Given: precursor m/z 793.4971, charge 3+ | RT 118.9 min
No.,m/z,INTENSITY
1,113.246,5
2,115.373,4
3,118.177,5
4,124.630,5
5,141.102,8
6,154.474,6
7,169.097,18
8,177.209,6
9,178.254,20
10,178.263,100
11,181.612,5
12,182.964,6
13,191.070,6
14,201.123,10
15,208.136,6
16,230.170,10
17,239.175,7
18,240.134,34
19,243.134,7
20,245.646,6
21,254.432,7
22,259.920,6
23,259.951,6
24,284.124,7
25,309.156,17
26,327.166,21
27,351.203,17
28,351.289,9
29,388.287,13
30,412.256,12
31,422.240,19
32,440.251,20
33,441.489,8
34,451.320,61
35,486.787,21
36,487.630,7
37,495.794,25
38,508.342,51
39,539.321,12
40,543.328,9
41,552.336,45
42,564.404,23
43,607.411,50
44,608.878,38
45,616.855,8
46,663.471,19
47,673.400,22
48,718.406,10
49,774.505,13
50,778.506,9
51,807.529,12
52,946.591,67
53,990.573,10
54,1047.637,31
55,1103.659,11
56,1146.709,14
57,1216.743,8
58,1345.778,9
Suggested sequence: [TMTpro]-KLVESELLEILTVVGK[TMTpro]
How sure: possible
Close rivals: K[TMTpro]LVESELLEILTVVGK[TMTpro], unlikely
The fragments leave the site open.
Protein: Protein unc-45 homolog B (Unc45b, Q8CGY6)
Protein positions: 885-900
Species: Mus musculus
Observed mass: 2377.469 Da
Labelled peaks (top candidate): 451.32 is y1+, 508.34 is y2+, 607.41 is y3+, 552.34 is b7++, 608.88 is b8++, 495.79 is b6++, 673.40 is b9++, 486.79 is b6-H2O++, 774.51 is b4+, 807.53 is y5+, 1103.66 is b7+, 990.57 is b6+, 1345.78 is b9+, 543.33 is b7-H2O++, 1216.74 is b8+

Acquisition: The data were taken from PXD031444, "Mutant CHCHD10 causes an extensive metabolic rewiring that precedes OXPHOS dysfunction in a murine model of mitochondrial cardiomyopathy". Source organism: Mus musculus. Experimental condition: material: heart. Digested with trypsin. Mass spectrometer Orbitrap Fusion Lumos, fragmentation HCD.